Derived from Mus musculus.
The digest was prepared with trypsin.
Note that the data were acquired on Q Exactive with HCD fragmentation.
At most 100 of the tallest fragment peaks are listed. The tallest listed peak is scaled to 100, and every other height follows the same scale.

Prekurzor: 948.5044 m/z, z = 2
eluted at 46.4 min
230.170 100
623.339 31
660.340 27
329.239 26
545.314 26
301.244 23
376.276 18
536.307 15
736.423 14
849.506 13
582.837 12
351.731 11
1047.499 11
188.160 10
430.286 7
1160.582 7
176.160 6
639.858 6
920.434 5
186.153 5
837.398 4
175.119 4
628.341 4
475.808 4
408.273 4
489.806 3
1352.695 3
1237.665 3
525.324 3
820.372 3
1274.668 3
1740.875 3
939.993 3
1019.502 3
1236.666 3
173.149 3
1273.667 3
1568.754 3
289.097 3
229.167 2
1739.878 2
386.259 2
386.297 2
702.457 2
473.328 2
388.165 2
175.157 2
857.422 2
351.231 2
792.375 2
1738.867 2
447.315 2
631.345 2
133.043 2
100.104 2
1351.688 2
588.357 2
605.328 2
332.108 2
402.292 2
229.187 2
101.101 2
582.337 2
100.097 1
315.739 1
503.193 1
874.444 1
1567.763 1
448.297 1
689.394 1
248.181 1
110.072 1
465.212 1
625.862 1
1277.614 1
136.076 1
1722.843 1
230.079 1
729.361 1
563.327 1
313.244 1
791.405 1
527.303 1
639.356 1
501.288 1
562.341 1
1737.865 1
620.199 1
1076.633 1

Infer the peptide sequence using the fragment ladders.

The precursor at m/z 948.5044, charge 2+, has a neutral mass of 1894.994 Da.

y series | from C-terminus | start H2O + H+ (19.018):
y1 376.276: +357.258 = K(+229.16)
y2 536.307: +160.031 = C(+57.02)
y3 623.339: +87.032 = S
y4 736.423: +113.084 = L/I
y5 849.506: +113.083 = L/I
y7 1076.633: +227.127 = tentatively A + R, or L/I + N, or Q + V, order unknown
y8 1236.666: +160.033 = C(+57.02)
y9 1351.688: +115.022 = D
y11 1567.763: +216.075 = tentatively D + T, or E + S, order unknown
Subtracting the last y ion from MH+: 328.24 = V with the terminal +229.16

Reading the b ions from the N-terminus, with a proton (1.007) as the start:
b1 329.239: +328.232 = V with the terminal +229.16
b2 430.286: +101.047 = T
b3 545.314: +115.028 = D
b4 660.340: +115.026 = D
b5 820.372: +160.032 = C(+57.02)
b7 1047.499: +227.127 = tentatively A + R, or L/I + N, or Q + V, order unknown
b8 1160.582: +113.083 = L/I
b9 1273.667: +113.085 = L/I
Mass difference, last b ion to MH+ minus H2O: 604.32 = an unresolved gap

These steps get as far as [TMT6plex]-VTDDC[Carbamidomethyl]{227.127}LLSC[Carbamidomethyl]K[TMT6plex], leaving the gaps open. I and L are not distinguished.

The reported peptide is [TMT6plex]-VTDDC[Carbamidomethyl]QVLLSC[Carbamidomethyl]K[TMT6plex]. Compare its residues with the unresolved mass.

QV weighs 227.127, for the gap of 227.127.
The peptide's calculated mass is 1894.990 Da.

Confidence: 99%
Annotated peaks: 376.276 is y1, 536.307 is y2, 623.339 is y3, 736.423 is y4, 849.506 is y5, 1076.633 is y7, 1236.666 is y8, 1351.688 is y9, 1567.763 is y11, 329.239 is b1, 430.286 is b2, 545.314 is b3, 660.340 is b4, 820.372 is b5, 1047.499 is b7, 1160.582 is b8, 1273.667 is b9, 605.328 is y3-H2O, 527.303 is b3-H2O, 301.244 is a1, 402.292 is a2, 792.375 is a5, 1019.502 is a7, 939.993 is parent-NH3(2+), 289.097 is internal-C[Carbamidomethyl]Q, 332.108 is internal-TDD, 388.165 is internal-C[Carbamidomethyl]QV, 503.193 is internal-DC[Carbamidomethyl]QV, 133.043 is imm(C(cam)), 230.170 is intact tag, 1237.665 is y8 isotope, 1274.668 is b9 isotope, 1568.754 is y11 isotope